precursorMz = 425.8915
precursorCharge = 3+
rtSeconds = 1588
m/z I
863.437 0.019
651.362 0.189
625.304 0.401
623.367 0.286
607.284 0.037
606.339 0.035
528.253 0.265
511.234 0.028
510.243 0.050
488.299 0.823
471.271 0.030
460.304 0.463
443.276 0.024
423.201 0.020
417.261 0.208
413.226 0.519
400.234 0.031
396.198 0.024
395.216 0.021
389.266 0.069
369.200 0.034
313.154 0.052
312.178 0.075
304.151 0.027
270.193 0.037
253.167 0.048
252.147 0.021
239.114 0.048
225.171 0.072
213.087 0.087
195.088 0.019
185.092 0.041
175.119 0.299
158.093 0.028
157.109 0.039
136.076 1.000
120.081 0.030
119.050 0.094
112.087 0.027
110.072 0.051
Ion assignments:
y1 +R 175.12
y2 +H 312.18
y3 +T 413.23
y4 +D 528.25
y5 +P 625.30
y5^2 313.15
b2 +RL 270.19
b3 +F 417.26
b4 +A 488.30
b5 +Y 651.36
b7 +PD 863.44
y1-H2O 157.11
y1-NH3 158.09
y3-H2O 395.22
y3-NH3 396.20
y4-H2O 510.24
y5-H2O^2 304.15
b2-NH3 253.17
b3-NH3 400.23
b4-NH3 471.27
a3 389.27
a4 460.30
a5 623.37
PD-CO internal 185.09
PD internal 213.09
TH internal 239.11
Imm-H 110.07
Imm-R-NH3 112.09
Imm-F 120.08
Imm-Y 136.08
Rank 1: RLFAYPDTHR (very high, 99%)
Modified residues: none; Formula: C58H86N18O15; Calculated mass: 1274.6520 Da; Precursor mass error: +0.5 ppm; Bonds covered: 8 of 9; Source protein: Catalase (CAT, P04040); Residues: 354-363; Organism: Homo sapiens; Residues whose order the peaks leave open: R1-L2

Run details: The biological source of the sample is Homo sapiens. Precursors were fragmented using HCD.